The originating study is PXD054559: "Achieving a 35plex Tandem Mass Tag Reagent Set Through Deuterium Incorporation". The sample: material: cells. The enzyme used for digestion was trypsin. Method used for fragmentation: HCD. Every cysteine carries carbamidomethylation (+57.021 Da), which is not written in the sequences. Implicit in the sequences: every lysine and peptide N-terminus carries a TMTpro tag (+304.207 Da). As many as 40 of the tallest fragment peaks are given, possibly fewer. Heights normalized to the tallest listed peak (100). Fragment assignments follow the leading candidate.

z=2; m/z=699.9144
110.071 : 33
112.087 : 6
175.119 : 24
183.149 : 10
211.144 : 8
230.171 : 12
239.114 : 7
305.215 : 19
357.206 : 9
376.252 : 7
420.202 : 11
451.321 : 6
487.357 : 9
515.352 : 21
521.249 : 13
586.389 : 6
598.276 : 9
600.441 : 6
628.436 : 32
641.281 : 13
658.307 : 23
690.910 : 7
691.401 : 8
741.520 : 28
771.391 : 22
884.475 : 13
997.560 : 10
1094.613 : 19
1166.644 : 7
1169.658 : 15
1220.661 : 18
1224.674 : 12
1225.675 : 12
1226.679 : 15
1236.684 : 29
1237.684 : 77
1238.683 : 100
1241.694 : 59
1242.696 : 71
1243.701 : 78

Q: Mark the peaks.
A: Imm-H (110.071), Imm-R-NH3 (112.087), y1 (175.119), tag ion (305.215), y4 (420.202), a2 (487.357), b2 (515.352), y5 (521.249), a3 (600.441), b3 (628.436), y6-NH3 (641.281), y6 (658.307), prec-H2O++ (690.910), prec-NH3++ (691.401), b4 (741.520), y7 (771.391), y8 (884.475), y9 (997.560)

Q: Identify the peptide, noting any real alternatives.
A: PLLLHTGMGR
Estimated probability: 0.99

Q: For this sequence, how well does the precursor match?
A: The computed m/z is 699.9142; the error is therefore +0.3 ppm.

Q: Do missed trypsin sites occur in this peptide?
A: None were missed.

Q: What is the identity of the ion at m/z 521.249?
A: m/z: 521.249 | Ion: y5 | Description: the last 5 residues (TGMGR), charge 1+